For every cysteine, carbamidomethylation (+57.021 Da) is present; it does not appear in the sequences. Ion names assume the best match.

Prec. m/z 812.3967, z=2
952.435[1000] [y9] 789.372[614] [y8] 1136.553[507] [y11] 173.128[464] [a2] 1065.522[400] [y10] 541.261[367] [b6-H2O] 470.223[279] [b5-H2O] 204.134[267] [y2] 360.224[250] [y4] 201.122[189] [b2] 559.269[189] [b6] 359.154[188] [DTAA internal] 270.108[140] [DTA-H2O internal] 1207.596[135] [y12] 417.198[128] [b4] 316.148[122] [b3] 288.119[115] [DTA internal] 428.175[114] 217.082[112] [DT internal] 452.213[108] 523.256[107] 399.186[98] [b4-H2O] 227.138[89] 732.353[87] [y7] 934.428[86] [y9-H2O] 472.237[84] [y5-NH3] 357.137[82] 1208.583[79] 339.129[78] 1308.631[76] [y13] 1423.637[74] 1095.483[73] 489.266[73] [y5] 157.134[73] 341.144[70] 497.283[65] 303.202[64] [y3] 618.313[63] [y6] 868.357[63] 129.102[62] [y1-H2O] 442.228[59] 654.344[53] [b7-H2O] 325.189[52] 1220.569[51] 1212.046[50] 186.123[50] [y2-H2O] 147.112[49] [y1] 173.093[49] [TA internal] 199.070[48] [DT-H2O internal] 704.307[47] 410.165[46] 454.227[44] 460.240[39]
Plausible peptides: {"SIDTAAIYGNEEGVGK": "99%"}
Mods: none; Elemental formula: C69H110N18O27; Calculated monoisotopic mass: 1622.7788 Da; Intensity explained: 81%; Backbone bonds with an ion: 14 of 15; Protein match: 2,5-diketo-D-gluconic acid reductase (BATR1942_12310, A0ABM5LZU6); Measured neutral mass: 1622.779 Da; Stretches of unproven order: S1-I2

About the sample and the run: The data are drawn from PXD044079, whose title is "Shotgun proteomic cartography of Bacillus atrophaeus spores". The sample was taken from Bacillus atrophaeus ATCC 9372. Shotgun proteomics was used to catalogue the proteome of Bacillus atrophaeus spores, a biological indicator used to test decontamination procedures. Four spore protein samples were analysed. Sample details: strain: ATCC 9372; material: spores; extract: SDS-PAGE single band, trypsin digest. Enzyme used for proteolysis: trypsin. These spectra were measured on Q Exactive HF.